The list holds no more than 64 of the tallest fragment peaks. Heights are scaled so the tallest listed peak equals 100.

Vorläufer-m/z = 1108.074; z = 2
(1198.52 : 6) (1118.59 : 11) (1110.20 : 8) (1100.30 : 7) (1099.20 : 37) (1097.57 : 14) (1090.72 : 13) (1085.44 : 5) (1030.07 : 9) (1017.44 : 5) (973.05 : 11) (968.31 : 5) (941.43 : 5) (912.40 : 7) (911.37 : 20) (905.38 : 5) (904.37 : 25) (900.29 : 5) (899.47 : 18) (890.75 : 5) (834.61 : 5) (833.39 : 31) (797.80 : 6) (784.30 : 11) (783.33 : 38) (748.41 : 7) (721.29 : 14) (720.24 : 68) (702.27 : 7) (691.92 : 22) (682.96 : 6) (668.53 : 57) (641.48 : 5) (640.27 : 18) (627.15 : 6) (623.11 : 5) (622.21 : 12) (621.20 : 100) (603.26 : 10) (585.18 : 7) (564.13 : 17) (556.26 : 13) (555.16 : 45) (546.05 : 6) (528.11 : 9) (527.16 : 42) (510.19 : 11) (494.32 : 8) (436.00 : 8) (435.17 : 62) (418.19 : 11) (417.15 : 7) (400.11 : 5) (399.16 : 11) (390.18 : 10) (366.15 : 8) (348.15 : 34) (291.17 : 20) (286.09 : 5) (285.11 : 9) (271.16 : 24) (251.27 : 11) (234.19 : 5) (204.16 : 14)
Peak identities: 204.16 [y2]; 271.16 [b3]; 291.17 [y3]; 348.15 [y4]; 390.18 [a4]; 417.15 [y5-H2O]; 418.19 [b4]; 435.17 [y5]; 436.00 [y5 iso1]; 527.16 [a5]; 555.16 [b5]; 556.26 [b5 iso1]; 564.13 [y6]; 603.26 [y7-H2O]; 621.20 [y7]; 622.21 [y7 iso1]; 640.27 [a6]; 668.53 [b6]; 691.92 [b13²⁺]; 702.27 [y8-H2O]; 720.24 [y8]; 721.29 [y8 iso1]; 783.33 [b7]; 784.30 [b7 iso1]; 833.39 [y9]; 899.47 [y18²⁺]; 904.37 [y10]; 905.38 [y10 iso1]; 911.37 [b8]; 912.40 [b8 iso1]; 968.31 [b9]; 973.05 [y19²⁺]; 1017.44 [y11]; 1030.07 [y20²⁺]; 1097.57 [b10]; 1099.20 [precursor-H2O²⁺]; 1118.59 [y12]; 1198.52 [b11]
Top hit: GVNFHLDKGETLAIVGESGSGK, 0.99
Chemical formula: C96H155N27O33 | Monoisotopic mass: 2214.1281 Da | Matched intensity: 83% | Bond coverage: 19 of 21 | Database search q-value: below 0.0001 | Protein: Oligopeptide transport ATP-binding protein OppD (oppD, P24136) | Residues: 29-50 | Protein's organism: Bacillus subtilis

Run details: organism=Bacillus subtilis subsp. subtilis NCIB 3610 = ATCC 6051 = DSM 10. Conditions of this sample: strain: NCIB 3610; material: pellicle biofilm cells; time: 32 h. Proteins were proteolysed with trypsin. Precursors were fragmented using HCD. Expect fragment mass errors of up to 0.5 m/z.